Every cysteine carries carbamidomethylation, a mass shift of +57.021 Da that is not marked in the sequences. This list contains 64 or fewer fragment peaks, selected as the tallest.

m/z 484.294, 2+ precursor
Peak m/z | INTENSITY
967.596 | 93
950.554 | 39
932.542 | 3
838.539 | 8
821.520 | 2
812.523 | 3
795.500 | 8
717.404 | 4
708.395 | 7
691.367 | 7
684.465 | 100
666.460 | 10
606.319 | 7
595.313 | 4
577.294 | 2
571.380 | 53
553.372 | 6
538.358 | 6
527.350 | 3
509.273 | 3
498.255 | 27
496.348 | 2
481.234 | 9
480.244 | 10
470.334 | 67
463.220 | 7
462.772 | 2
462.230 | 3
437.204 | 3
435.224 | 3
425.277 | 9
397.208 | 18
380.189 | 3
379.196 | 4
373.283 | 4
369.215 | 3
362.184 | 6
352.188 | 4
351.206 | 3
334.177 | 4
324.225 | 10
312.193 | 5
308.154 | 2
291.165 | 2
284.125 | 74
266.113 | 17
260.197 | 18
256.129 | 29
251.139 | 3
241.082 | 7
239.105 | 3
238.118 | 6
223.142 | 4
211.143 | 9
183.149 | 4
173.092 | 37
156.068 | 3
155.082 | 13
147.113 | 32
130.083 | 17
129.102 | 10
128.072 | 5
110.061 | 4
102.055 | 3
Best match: HRGFPLIK, 95%
PTMs: none
Elemental formula: C46H74N14O9
Bonds covered: 4 of 7
Source protein: Centrosomal protein of 78 kDa (CEP78, Q5JTW2)
Location: 401-408
Taxon: Homo sapiens
Fragment ions: 147.113 y1, 260.197 y2, 373.283 y3, 470.334 y4, 498.255 b4, 595.313 b5, 708.395 b6, 129.102 y1-H2O, 480.244 b4-H2O, 481.234 b4-NH3, 577.294 b5-H2O, 691.367 b6-NH3

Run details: Species listed for the study: Homo sapiens and Trypanosoma cruzi cruzi. The protease here was trypsin. The instrument was TripleTOF 6600.